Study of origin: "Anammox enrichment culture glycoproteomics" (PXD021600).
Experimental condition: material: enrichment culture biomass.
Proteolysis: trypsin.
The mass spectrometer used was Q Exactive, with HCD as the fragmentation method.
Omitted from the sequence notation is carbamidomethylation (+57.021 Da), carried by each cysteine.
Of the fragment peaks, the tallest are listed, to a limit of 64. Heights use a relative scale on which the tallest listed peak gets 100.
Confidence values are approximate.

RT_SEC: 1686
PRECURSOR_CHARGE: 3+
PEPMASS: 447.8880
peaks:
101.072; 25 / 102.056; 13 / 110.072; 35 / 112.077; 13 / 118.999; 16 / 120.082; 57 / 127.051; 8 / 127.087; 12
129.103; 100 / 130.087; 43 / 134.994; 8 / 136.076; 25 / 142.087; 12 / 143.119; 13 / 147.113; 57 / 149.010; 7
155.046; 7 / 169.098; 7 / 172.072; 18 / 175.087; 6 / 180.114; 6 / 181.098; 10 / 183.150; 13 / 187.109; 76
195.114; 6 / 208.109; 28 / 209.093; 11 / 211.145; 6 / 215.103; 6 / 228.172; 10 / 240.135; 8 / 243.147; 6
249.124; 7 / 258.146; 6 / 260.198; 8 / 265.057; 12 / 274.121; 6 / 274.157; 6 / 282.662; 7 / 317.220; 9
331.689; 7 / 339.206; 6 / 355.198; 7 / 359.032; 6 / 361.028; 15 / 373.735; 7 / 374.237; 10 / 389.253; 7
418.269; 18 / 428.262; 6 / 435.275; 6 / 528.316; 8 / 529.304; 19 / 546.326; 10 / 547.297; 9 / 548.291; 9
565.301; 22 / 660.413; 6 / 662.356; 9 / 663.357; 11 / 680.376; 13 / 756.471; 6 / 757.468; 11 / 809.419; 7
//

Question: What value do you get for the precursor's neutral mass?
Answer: 1340.642 Da. Working: subtract the proton mass 1.00728 from the m/z, then multiply by 3.

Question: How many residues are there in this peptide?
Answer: 11 residues.

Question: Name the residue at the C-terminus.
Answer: Lysine (K).

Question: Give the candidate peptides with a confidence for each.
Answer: DVGNFEYQNKK
Confidence: 0.99

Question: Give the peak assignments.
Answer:
y(1) +K	147.113
y(3) +NK	389.253
y(5) +YQ	680.376
y(6) +E	809.419
b(2) +DV	215.103
y(1)-H2O	129.103
y(1)-NH3	130.087
a(2)	187.109
imm(Q)	101.072
imm(E)	102.056
imm(F)	120.082
imm(Y)	136.076

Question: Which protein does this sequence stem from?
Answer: SPOR domain-containing protein (KsCSTR_43070, Q1PX67, Kuenenia stuttgartiensis), residues 297 to 307.